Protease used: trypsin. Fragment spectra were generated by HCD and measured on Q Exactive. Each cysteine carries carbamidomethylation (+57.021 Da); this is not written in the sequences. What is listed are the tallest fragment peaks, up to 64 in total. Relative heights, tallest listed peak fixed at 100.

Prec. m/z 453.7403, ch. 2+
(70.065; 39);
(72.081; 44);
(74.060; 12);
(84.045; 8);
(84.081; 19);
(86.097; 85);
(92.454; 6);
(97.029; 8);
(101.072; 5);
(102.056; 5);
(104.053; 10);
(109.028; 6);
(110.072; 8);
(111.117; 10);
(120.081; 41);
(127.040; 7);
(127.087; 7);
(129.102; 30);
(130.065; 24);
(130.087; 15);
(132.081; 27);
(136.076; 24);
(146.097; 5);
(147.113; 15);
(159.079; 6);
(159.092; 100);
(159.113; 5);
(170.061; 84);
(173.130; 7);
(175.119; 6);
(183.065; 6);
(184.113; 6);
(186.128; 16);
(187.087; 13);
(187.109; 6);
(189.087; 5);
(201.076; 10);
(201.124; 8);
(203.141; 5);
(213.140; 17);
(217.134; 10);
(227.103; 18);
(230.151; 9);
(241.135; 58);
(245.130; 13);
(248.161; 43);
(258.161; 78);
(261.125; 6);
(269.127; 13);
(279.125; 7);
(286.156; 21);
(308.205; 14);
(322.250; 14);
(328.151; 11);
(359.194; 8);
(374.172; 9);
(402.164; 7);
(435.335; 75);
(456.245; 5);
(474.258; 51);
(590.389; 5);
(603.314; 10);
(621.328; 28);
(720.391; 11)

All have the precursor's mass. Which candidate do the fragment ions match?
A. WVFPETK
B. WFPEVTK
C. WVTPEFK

The answer is A. Matches among the b and y ions: 6 for A, 3 for B and 4 for C.

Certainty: secure
Identified fragments:
70.065 P immonium
72.081 V immonium
74.060 T immonium
84.045 E-H2O immonium
84.081 K-NH3 immonium
102.056 E immonium
120.081 F immonium
129.102 y_1-H2O
130.087 y_1-NH3
147.113 y_1
159.092 W immonium
217.134 int FP-CO
227.103 int PE
230.151 y_2-H2O
245.130 int FP
248.161 y_2
258.161 a_2
286.156 b_2
328.151 int PET
359.194 y_3-H2O
374.172 int FPE
456.245 y_4-H2O
474.258 y_4
603.314 y_5-H2O
621.328 y_5
720.391 y_6